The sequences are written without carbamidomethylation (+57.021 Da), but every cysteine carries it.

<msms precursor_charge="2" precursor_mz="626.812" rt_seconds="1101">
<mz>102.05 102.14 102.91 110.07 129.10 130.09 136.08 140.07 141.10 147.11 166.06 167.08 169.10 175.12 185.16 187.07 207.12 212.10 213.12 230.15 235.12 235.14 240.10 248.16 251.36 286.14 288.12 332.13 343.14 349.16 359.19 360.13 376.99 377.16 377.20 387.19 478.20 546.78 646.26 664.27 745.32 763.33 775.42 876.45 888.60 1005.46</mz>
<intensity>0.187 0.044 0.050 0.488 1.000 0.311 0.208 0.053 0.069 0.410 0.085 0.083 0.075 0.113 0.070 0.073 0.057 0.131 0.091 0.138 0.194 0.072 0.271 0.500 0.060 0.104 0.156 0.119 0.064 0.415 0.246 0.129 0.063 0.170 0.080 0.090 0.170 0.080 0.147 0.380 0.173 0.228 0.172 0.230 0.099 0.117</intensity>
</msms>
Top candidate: [Formyl]-NPHTGEVIETK - 90%
Theoretical neutral mass: 1251.6095 Da; Bonds covered: 8 of 10; Protein: MvaT (mvaT, Q9HW86); Residues: 87-97
Matched peaks: 110.07 immonium H; 129.10 y1-H2O; 130.09 y1-NH3; 147.11 y1; 187.07 int. GE; 207.12 int. PH-CO; 212.10 a2; 230.15 y2-H2O; 235.12 int. PH; 240.10 b2; 248.16 y2; 286.14 int. GEV; 288.12 int. TGE; 349.16 a3; 359.19 y3-H2O; 360.13 b3-NH3; 377.16 b3; 377.20 y3; 387.19 int. TGEV; 478.20 b4; 546.78 y10-H2O^2; 646.26 b6-H2O; 664.27 b6; 745.32 b7-H2O; 763.33 b7; 775.42 y7; 1005.46 b9

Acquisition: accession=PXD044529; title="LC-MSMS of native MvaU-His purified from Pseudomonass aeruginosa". The sample comes from Pseudomonas aeruginosa PAO1. MvaU-His purified by Ni-NTA, in-gel trypsin digestion after reduction and alkylation, peptides resuspended in 2% acetonitrile/0.1% formic acid, LC-MS/MS on Q Exactive. The sample: strain: MPAO1 mvaU-His; material: purified MvaU-His protein (gel band). Protease used: trypsin. The data come from Q Exactive.